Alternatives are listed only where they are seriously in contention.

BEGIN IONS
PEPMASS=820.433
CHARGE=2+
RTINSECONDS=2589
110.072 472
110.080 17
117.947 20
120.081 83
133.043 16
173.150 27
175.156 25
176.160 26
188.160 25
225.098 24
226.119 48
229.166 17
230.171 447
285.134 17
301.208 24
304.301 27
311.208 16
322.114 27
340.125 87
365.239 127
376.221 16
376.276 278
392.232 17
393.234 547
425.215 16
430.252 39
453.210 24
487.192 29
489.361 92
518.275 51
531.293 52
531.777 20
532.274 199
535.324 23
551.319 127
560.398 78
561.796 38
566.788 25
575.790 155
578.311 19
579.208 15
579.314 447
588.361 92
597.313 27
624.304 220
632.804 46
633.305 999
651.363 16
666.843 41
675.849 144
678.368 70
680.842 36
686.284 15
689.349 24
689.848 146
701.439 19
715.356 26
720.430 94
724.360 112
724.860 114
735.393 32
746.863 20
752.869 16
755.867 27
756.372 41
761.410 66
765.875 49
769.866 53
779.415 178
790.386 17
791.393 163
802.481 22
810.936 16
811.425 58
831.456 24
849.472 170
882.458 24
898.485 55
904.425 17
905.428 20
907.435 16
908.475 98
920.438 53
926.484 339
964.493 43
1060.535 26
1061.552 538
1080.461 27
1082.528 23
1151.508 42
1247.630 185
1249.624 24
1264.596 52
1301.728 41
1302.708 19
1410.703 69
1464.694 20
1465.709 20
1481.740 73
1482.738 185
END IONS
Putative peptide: (tmt)-YWPDEC(cam)ALK(tmt)
Conf.: 0.99
PTMs: a TMT 6/10/11-plex tag on the N-terminus, carbamidomethylation on C6 and a TMT 6/10/11-plex tag on K9 | Monoisotopic mass: 1638.8482 Da | Intensity explained: 40% | Cleavages seen: 8 of 8 | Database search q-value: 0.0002 | Measured neutral mass: 1638.851 Da | Residues the ladder does not order: none
Fragment assignments: 393.23 = b1, 1061.55 = y7, 579.31 = b2, 230.17 = intact tag, 376.28 = y1, 1247.63 = y8, 849.47 = y5, 791.39 = b4, 551.32 = a2, 365.24 = a1, 720.43 = y4, 489.36 = y2, 560.40 = y3, 811.43 = prec-H2O²⁺, 920.44 = b5, 1264.60 = b8, 964.49 = y6, 1151.51 = b7, 1080.46 = b6, 831.46 = y5-H2O, 133.04 = immonium C(cam), 686.28 = internal-PDEC(cam)AL

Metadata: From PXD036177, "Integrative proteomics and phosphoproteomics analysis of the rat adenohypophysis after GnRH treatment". The sample derives from Rattus norvegicus. The sample: material: adenohypophysis; multiplexed conditions: negative control and GnRH (gonadorelin) treated. Protease for the digest: trypsin. Peptides were fragmented with HCD and the spectra were recorded on Q Exactive HF.